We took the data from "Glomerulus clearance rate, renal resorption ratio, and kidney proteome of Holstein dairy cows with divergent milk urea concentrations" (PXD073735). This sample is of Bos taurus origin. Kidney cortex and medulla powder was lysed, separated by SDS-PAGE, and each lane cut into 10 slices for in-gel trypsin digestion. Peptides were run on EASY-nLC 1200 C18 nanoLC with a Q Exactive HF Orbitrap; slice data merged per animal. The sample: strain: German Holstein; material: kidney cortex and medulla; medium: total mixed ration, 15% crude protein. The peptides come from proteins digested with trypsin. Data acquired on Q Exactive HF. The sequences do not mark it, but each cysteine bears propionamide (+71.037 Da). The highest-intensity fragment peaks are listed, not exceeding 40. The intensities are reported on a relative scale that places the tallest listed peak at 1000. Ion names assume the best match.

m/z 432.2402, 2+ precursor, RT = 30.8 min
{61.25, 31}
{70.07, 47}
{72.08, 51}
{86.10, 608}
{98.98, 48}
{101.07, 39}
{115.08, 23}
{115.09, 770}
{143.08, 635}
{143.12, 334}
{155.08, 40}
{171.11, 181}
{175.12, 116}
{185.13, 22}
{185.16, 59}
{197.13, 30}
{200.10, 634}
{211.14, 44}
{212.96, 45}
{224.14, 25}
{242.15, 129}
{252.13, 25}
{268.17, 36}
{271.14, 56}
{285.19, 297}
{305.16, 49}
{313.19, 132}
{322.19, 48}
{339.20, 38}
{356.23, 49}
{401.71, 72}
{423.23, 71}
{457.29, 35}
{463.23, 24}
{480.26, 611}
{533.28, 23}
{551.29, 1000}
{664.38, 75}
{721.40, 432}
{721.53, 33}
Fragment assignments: 175.12 (y1); 322.19 (y2); 423.23 (y3); 480.26 (y4); 551.29 (y5); 664.38 (y6); 721.40 (y7); 143.08 (b2); 200.10 (b3); 313.19 (b4); 305.16 (y2-NH3); 463.23 (y4-NH3); 533.28 (y5-H2O); 115.09 (a2); 285.19 (a4); 143.12 (internal GL-CO); 171.11 (internal GL); 185.13 (internal LA); 242.15 (internal AGL); 86.10 (imm L/I)
Proposed peptide: AAGLAGTFR (99%)
Chemical formula: C38H62N12O11 | Calculated monoisotopic mass: 862.4661 Da | Precursor mass error: -0.3 ppm | Bond coverage: 7 of 8 | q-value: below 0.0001 | Species: Bos taurus | Precursor neutral mass: 862.466 Da | Order not shown by the fragments: none